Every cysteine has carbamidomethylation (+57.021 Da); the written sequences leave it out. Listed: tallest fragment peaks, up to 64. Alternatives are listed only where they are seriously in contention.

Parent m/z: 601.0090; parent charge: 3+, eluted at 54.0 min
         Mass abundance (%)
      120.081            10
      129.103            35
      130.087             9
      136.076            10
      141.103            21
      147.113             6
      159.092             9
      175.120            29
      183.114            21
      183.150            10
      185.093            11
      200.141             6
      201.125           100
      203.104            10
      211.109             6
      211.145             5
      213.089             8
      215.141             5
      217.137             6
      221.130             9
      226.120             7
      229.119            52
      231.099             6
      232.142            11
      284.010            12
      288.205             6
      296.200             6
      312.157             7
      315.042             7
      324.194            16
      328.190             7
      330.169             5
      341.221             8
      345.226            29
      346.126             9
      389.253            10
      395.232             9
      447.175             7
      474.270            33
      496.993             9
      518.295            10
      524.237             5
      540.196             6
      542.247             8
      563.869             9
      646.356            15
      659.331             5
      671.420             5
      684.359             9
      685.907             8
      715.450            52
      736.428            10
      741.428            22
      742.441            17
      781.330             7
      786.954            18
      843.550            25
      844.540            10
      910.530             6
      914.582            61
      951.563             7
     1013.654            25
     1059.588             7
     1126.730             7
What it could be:
1. VETTEDLVAKLKEIGR (prob. 99%)
PTMs: none; Calculated mass: 1799.9993 Da; Precursor mass error: +3.3 ppm; Backbone bonds with an ion: 12 of 15; Protein: Electron transfer flavoprotein subunit beta (ETFB, P38117); Protein positions: 239-254; Protein's organism: Homo sapiens; Observed mass: 1800.005 Da; Stretches of unproven order: V1-E2, E5-D6, L11-K12
Peak labels: y1 = 175.12, TT-H2O internal = 185.09, AK internal = 200.14, a2 = 201.13, TT internal = 203.10, b2-H2O = 211.11, ET-H2O internal = 213.09, b2 = 229.12, ET internal = 231.10, y2 = 232.14, b3-H2O = 312.16, DLV internal = 328.19, b3 = 330.17, y3 = 345.23, TED internal = 346.13, TTED internal = 447.18, y4 = 474.27, b5-H2O = 542.25, y10²⁺ = 563.87, y12²⁺ = 685.91, y6 = 715.45, y13²⁺ = 736.43, y14²⁺ = 786.95, y7 = 843.55, y8 = 914.58, y9 = 1013.65, y10 = 1126.73

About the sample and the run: Sample species: Homo sapiens. The peptides result from digestion with trypsin. Fragment ions were generated by HCD.